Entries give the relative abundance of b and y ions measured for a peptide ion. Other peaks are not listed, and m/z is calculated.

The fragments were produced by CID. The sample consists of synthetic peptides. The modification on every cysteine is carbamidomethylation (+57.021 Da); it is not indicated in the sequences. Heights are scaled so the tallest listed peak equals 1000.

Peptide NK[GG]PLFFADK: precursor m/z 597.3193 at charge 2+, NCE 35
262.140 : 10 y2
333.177 : 20 y3
357.188 : 420 b2
419.229 : 10 y7++
466.753 : 20 b7++
480.245 : 60 y4
540.298 : 260 y8++
567.325 : 30 b4
627.314 : 30 y5
714.393 : 50 b5
837.451 : 1000 y7
861.462 : 20 b6
932.499 : 20 b7
1047.526 : 10 b8

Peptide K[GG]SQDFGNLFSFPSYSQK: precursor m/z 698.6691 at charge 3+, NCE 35
229.622 : 30 b3++
263.137 : 30 y4++
275.171 : 30 y2
287.135 : 10 b4++
306.653 : 50 y5++
330.177 : 80 b2
355.179 : 160 y6++
360.669 : 20 b5++
362.203 : 130 y3
389.180 : 40 b6++
428.714 : 190 y7++
446.201 : 50 b7++
458.236 : 60 b3
472.230 : 460 y8++
502.743 : 400 b8++
525.267 : 120 y4
545.764 : 300 y9++
573.263 : 100 b4
576.278 : 640 b9++
602.306 : 260 y10++
612.299 : 150 y5
619.794 : 280 b10++
659.327 : 170 y11++
709.352 : 1000 y6
720.331 : 100 b5
741.854 : 100 b12++
761.372 : 90 y13++
777.353 : 100 b6
785.370 : 70 b13++
818.886 : 130 y14++
856.420 : 450 y7
866.902 : 210 b14++
882.915 : 80 y15++
891.396 : 180 b7
910.418 : 120 b15++
926.431 : 340 y16++
943.452 : 730 y8
974.447 : 310 b16++
1004.480 : 230 b8
1090.520 : 340 y9
1151.548 : 70 b9
1203.604 : 30 y10
1238.580 : 40 b10
1385.648 : 50 b11

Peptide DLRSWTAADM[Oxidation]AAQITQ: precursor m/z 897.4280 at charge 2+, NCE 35
361.208 : 50 y3
385.219 : 90 b3
472.251 : 50 b4
489.267 : 80 y4
560.304 : 30 y5
582.261 : 10 b10++
617.780 : 40 b11++
631.341 : 40 y6
653.298 : 70 b12++
658.331 : 160 b5
717.328 : 250 b13++
759.378 : 360 b6
773.870 : 1000 b14++
778.376 : 60 y7
783.372 : 70 y14++
824.393 : 690 b15++
830.416 : 290 b7
839.914 : 40 y15++
901.453 : 90 b8
964.440 : 90 y9
1016.480 : 120 b9
1035.478 : 100 y10
1136.525 : 80 y11
1163.515 : 150 b10
1234.552 : 190 b11
1305.589 : 370 b12
1322.604 : 20 y12
1409.637 : 50 y13
1433.648 : 320 b13
1546.732 : 260 b14
1647.780 : 20 b15

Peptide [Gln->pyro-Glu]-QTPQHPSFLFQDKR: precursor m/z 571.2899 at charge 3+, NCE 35
175.119 : 88 y1
273.653 : 35 y4++
303.214 : 1000 y2
347.188 : 228 y5++
403.730 : 123 y6++
418.241 : 158 y3
438.198 : 18 b4
477.264 : 105 y7++
510.251 : 35 b9++
520.780 : 123 y8++
546.299 : 439 y4
575.257 : 35 b5
583.785 : 18 b10++
637.836 : 825 y10++
672.310 : 35 b6
693.368 : 860 y5
701.865 : 88 y11++
705.328 : 88 b12++
750.391 : 316 y12++
759.342 : 70 b7
806.452 : 158 y6
906.410 : 333 b8
953.520 : 53 y7
1019.495 : 351 b9
1040.552 : 70 y8
1137.605 : 35 y9
1166.563 : 88 b10
1409.648 : 88 b12

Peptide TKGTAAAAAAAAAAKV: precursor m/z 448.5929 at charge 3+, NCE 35
246.181 : 48 y2
301.187 : 24 y7++
317.218 : 48 y3
336.706 : 71 y8++
372.224 : 191 y9++
388.219 : 71 b4
407.743 : 143 y10++
459.256 : 71 b5
478.762 : 119 b12++
514.280 : 95 b13++
530.330 : 71 y6
549.799 : 262 b14++
601.330 : 71 b7
613.846 : 1000 b15++
672.367 : 48 b8
743.405 : 24 b9

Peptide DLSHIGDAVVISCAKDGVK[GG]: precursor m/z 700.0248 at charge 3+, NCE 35
227.108 : 29 b4++
229.118 : 14 b2
261.156 : 571 y1
360.224 : 71 y2
405.193 : 29 b8++
417.246 : 114 y3
446.221 : 143 y7++
453.209 : 100 b4
454.727 : 157 b9++
489.737 : 200 y8++
504.261 : 300 b10++
532.273 : 157 y4
546.279 : 286 y9++
560.803 : 171 b11++
566.293 : 157 b5
595.814 : 257 y10++
604.320 : 129 b12++
623.315 : 14 b6
645.348 : 43 y11++
660.367 : 300 y5
680.866 : 628 y12++
684.335 : 114 b13++
719.853 : 100 b14++
731.405 : 386 y6
738.342 : 100 b7
766.891 : 257 y14++
783.901 : 143 b15++
809.379 : 200 b8
823.433 : 171 y15++
841.414 : 357 b16++
869.925 : 157 b17++
891.435 : 557 y7
908.447 : 757 b9
919.459 : 700 b18++
935.478 : 229 y17++
978.467 : 828 y8
992.020 : 29 y18++
1007.516 : 1000 b10
1091.551 : 229 y9
1120.600 : 400 b11
1190.620 : 71 y10
1207.632 : 57 b12
1367.662 : 29 b13
1438.699 : 71 b14

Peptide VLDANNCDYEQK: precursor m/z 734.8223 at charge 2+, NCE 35
213.160 : 40 b2
275.171 : 130 y2
328.187 : 260 b3
399.224 : 110 b4
404.214 : 290 y3
478.693 : 20 y7++
513.267 : 160 b5
535.714 : 120 y8++
567.277 : 380 y4
571.233 : 60 y9++
627.310 : 140 b6
628.746 : 750 y10++
682.304 : 360 y5
685.288 : 300 y11++
787.340 : 90 b7
842.335 : 630 y6
902.367 : 240 b8
956.378 : 720 y7
1065.431 : 160 b9
1070.421 : 740 y8
1141.458 : 450 y9
1194.473 : 200 b10
1256.485 : 1000 y10
1322.532 : 190 b11
1369.569 : 10 y11

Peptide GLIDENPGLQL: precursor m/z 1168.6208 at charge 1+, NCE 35
527.319 : 1000 y5
641.362 : 160 y6
642.309 : 40 b6
739.362 : 20 b7
770.404 : 30 y7
796.384 : 70 b8
885.431 : 40 y8
909.468 : 690 b9
998.515 : 40 y9
1037.526 : 880 b10